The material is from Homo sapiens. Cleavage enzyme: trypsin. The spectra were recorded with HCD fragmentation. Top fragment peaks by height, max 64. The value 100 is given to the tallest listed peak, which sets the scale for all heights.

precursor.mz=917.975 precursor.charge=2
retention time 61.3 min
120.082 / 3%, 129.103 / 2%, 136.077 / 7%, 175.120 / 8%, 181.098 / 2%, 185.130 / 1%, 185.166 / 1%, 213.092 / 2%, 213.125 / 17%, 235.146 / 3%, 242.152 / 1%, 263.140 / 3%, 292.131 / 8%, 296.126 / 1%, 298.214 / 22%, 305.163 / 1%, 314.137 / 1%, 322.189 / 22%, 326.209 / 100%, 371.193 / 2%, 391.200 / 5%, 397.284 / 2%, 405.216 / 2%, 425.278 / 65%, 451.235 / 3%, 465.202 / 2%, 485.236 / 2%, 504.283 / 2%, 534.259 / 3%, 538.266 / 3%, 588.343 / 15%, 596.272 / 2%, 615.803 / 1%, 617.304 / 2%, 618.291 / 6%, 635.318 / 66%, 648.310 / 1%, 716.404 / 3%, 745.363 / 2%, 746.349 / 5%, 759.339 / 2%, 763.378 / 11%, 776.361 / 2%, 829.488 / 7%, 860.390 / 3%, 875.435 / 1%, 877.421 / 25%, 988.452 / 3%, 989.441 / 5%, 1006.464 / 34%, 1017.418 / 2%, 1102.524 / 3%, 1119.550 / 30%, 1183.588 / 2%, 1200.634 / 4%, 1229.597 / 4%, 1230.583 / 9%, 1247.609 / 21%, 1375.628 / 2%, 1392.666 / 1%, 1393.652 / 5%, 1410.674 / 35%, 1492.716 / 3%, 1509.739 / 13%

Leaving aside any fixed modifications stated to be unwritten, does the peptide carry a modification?
Yes. Modification entry: acetylation on the N-terminus.

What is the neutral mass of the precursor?
1833.935 Da, obtained as 2 × (m/z − 1.00728).

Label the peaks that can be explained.
175.12,y1
322.19,y2
451.24,y3
538.27,y4
635.32,y5
763.38,y6
877.42,y7
1006.46,y8
1119.55,y9
1247.61,y10
1410.67,y11
1509.74,y12
213.13,b2
326.21,b3
425.28,b4
588.34,b5
716.40,b6
829.49,b7
1200.63,b10
305.16,y2-NH3
617.30,y5-H2O
618.29,y5-NH3
745.36,y6-H2O
746.35,y6-NH3
860.39,y7-NH3
988.45,y8-H2O
989.44,y8-NH3
1102.52,y9-NH3
1229.60,y10-H2O
1230.58,y10-NH3
1392.67,y11-H2O
1393.65,y11-NH3
1492.72,y12-NH3
185.13,a2
298.21,a3
397.28,a4
235.15,int VY-CO
242.15,int QL
263.14,int VY
292.13,int YQ
296.13,int PSE-H2O
314.14,int PSE
371.19,int QLE
391.20,int VYQ
405.22,int YQL
485.24,int QLEN
504.28,int IVYQ
534.26,int YQLE
120.08,F immonium
136.08,Y immonium

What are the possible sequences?
(+42.01)-GLIVYQLENQPSEFR
Match confidence: 0.99

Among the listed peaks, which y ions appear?
y1, y2, y3, y4, y5, y6, y7, y8, y9, y10, y11 and y12.

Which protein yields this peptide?
mRNA export factor RAE1 (RAE1, P78406), residues 191 to 205.

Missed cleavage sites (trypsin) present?
It has none.

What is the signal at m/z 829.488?
m/z 829.488 is b7: the first 7 residues (GLIVYQL), charge 1+.